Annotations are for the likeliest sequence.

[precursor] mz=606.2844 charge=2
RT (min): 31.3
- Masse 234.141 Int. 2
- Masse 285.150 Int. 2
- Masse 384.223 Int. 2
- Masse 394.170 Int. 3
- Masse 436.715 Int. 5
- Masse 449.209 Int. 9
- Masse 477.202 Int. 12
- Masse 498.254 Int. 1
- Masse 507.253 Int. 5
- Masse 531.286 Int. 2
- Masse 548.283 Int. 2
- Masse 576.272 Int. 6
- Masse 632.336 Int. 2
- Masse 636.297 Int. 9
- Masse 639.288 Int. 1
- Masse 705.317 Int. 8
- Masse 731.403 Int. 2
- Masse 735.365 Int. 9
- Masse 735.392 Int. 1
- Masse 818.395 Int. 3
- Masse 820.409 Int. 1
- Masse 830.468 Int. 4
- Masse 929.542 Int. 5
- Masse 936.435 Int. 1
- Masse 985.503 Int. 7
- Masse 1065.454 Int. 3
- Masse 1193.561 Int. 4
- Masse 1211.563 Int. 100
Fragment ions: 234.14 is y2 +SK; 394.17 is y3 +C[Carbamidomethyl]; 507.25 is y4 +I; 636.30 is y5 +E; 735.37 is y6 +V; 436.72 is y7(2+) +H; 985.50 is y8 +I; 477.20 is b4; 576.27 is b5 +V; 705.32 is b6 +E; 818.40 is b7 +I; 1065.45 is b9 +C[Carbamidomethyl]S; 449.21 is a4; 1211.56 is precursor
Likeliest peptide: [Gln->pyro-Glu]-QDIHVEIC[Carbamidomethyl]SK, almost certain
PTMs: cyclisation to pyroglutamate on the N-terminus and carbamidomethylation on C8
Mass error: -9.1 ppm
Share of listed intensity explained: 85%
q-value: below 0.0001
Measured neutral mass: 1210.554 Da

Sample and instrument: Protease for the digest: trypsin.